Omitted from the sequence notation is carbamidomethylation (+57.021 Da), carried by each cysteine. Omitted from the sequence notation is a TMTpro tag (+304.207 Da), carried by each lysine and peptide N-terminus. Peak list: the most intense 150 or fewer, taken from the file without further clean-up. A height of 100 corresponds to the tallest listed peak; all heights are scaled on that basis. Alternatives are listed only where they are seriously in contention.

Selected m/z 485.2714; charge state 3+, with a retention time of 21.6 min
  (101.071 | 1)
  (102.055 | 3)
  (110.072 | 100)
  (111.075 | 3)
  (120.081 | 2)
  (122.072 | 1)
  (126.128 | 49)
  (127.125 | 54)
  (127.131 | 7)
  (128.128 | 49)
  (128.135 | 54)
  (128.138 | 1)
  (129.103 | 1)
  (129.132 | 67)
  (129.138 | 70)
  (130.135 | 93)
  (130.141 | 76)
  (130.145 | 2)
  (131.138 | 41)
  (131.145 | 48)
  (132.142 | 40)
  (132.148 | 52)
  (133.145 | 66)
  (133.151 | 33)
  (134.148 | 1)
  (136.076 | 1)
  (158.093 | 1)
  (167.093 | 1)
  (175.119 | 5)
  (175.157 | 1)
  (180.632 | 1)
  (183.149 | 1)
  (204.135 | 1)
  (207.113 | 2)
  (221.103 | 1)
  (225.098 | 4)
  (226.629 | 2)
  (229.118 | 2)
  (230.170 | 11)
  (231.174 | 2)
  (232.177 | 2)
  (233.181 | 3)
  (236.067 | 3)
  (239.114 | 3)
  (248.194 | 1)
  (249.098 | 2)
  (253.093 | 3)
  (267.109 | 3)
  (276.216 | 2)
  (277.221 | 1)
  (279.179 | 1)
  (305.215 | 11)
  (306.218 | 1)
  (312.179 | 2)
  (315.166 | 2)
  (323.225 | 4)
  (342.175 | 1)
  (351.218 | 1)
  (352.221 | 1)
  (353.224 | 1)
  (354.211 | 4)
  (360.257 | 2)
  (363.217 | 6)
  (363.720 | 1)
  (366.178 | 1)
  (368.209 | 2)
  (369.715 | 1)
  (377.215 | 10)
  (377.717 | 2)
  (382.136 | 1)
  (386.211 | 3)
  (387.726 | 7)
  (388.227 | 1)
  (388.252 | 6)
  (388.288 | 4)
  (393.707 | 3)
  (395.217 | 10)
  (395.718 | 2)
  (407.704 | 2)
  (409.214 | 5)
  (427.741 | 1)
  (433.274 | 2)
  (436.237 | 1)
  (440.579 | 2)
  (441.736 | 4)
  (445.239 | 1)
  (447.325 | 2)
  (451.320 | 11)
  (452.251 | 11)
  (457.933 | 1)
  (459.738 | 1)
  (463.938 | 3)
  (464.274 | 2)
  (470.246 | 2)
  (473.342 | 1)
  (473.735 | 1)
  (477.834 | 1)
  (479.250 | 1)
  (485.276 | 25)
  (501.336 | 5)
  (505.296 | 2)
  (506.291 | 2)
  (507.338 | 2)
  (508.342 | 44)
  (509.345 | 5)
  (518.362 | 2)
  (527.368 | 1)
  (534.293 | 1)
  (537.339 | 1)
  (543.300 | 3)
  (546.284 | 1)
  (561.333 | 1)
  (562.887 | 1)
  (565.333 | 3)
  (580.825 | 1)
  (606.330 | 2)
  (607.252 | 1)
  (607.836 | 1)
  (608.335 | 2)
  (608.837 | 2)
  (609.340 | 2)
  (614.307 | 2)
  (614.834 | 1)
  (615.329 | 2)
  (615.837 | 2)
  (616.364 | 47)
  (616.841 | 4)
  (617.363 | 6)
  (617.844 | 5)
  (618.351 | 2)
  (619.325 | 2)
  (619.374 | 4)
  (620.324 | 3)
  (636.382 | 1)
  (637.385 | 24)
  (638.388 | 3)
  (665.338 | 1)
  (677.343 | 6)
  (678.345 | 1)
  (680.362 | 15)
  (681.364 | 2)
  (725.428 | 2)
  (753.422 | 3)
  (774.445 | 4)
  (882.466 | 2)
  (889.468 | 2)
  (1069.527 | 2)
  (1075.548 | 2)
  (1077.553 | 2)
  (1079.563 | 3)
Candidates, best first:
1. M[+15.9949]LDHEGK, probability 99%
Modified residues: oxidation on M1; Mass error: +2.2 ppm; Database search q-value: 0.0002; Organism: Homo sapiens
Identified fragments: 102.055 (immonium E); 110.072 (immonium H); 111.075 (immonium H isotope); 126.128 (reporter ion); 127.125 (reporter ion); 127.131 (reporter ion); 128.128 (reporter ion); 128.135 (reporter ion); 128.138 (reporter ion); 129.132 (reporter ion); 129.138 (reporter ion); 130.135 (reporter ion); 130.141 (reporter ion); 130.145 (reporter ion); 131.138 (reporter ion); 131.145 (reporter ion); 132.142 (reporter ion); 132.148 (reporter ion); 133.145 (reporter ion); 133.151 (reporter ion); 134.148 (reporter ion); 225.098 (int DH-CO); 229.118 (int LD); 239.114 (int HE-CO); 249.098 (int HE-H2O); 253.093 (int DH); 267.109 (int HE); 305.215 (intact tag); 306.218 (intact tag isotope); 366.178 (int LDH); 382.136 (int DHE); 387.726 (y4++); 388.227 (y4++ isotope); 409.214 (b4++); 436.237 (y5-H2O++); 445.239 (y5++); 451.320 (y1+); 452.251 (b1+); 463.938 (precursor-CH4SO+++); 464.274 (precursor-CH4SO+++ isotope); 473.735 (b5++); 501.336 (b2-CH4SO+); 508.342 (y2+); 509.345 (y2+ isotope); 537.339 (a2+); 565.333 (b2+); 616.364 (b3-CH4SO+); 617.363 (b3-CH4SO+ isotope); 619.374 (y3-H2O+); 637.385 (y3+); 638.388 (y3+ isotope); 680.362 (b3+); 681.364 (b3+ isotope); 753.422 (b4-CH4SO+); 774.445 (y4+); 882.466 (b5-CH4SO+); 889.468 (y5+)

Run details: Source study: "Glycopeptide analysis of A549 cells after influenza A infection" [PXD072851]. The sample: organism: Homo sapiens; influenza A virus; strain: A549; material: cells; fraction: F13. The enzyme used for digestion was trypsin. Fragmentation was done with HCD.